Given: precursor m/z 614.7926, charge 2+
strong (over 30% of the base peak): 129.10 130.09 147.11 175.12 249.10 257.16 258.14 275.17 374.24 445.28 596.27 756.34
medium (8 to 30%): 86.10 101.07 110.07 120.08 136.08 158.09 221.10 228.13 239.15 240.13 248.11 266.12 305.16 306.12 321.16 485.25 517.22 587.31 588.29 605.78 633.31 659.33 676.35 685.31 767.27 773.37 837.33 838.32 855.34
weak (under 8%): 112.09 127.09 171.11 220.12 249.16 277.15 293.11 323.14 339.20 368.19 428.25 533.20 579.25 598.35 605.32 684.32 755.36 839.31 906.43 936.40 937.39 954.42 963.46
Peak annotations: 101.07 is a1 | 110.07 is immonium H | 129.10 is y1-H2O | 130.09 is y1-NH3 | 147.11 is y1 | 171.11 is internal-AV | 228.13 is internal-VQ | 248.11 is b2-H2O | 249.10 is b2-NH3 | 257.16 is y2-H2O | 258.14 is y2-NH3 | 266.12 is b2 | 275.17 is y2 | 306.12 is b3-NH3 | 323.14 is b3 | 368.19 is internal-GPNV | 374.24 is y3 | 428.25 is y4-NH3 | 445.28 is y4 | 517.22 is b5-NH3 | 596.27 is y5 | 605.78 is p-H2O(2+) | 633.31 is b6 | 767.27 is b7-NH3 | 837.33 is b8-H2O | 838.32 is b8-NH3 | 855.34 is b8 | 906.43 is y8 | 936.40 is b9-H2O | 937.39 is b9-NH3 | 954.42 is b9 | 963.46 is y9
Call: QHGPNVC(+47.98)AVQK
Confidence: probable
Alternatives: none close
Modified residues: trioxidation on C7
Elemental formula: C49H81N17O18S
Mass error: +3.3 ppm
Protein: Transforming growth factor-beta-induced protein ig-h3 (TGFBI, Q15582)
Location: 43-53
Taxon: Homo sapiens
Measured neutral mass: 1227.571 Da
Residues whose order the peaks leave open: Q1-H2, P4-V6

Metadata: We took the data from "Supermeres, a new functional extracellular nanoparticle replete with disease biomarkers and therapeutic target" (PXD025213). The biological source of the sample is Homo sapiens. Protein cleavage by trypsin. Which instrument and fragmentation? Q Exactive Plus and HCD.